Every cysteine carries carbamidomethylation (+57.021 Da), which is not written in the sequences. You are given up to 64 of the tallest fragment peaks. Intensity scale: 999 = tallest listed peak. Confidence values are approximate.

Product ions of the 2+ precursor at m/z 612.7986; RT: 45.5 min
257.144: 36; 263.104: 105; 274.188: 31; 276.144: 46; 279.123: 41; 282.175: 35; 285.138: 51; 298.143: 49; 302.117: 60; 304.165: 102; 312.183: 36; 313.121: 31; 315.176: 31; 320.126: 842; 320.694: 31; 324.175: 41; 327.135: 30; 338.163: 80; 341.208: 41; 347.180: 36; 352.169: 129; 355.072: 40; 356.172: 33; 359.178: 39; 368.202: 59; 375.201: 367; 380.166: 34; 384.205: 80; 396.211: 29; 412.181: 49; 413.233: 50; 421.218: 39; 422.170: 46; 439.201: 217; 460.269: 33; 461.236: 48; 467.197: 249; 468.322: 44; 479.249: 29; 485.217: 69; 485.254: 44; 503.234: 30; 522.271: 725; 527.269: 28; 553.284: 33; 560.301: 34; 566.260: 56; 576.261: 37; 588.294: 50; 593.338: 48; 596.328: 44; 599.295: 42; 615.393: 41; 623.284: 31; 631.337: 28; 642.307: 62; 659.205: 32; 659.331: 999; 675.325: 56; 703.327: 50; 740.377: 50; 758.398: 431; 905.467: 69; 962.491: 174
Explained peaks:
304.17 → y2 +ER
375.20 → y3 +A
522.27 → y4 +F
659.33 → y5 +H
758.40 → y6 +V
905.47 → y7 +F
962.49 → y8 +G
263.10 → b2 +DF
320.13 → b3 +G
467.20 → b4 +F
566.26 → b5 +V
703.33 → b6 +H
352.17 → b6++
642.31 → y5-NH3
302.12 → b3-H2O
439.20 → a4
675.33 → a6
257.14 → int(HF-CO)
285.14 → int(HF)
356.17 → int(HFA)
384.21 → int(FVH)
485.22 → int(HFAE)
Best hit: DFGFVHFAER [firm]
Mods: none
Elemental formula: C58H77N15O15
Monoisotopic mass: 1223.5724 Da
Stretches of unproven order: D1-F2, E9-R10

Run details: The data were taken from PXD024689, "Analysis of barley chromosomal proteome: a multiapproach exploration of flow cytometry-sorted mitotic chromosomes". The sample material stems from Hordeum vulgare. The sample: strain: Morex. The protein sample was treated with trypsin for digestion. The instrument used was maXis.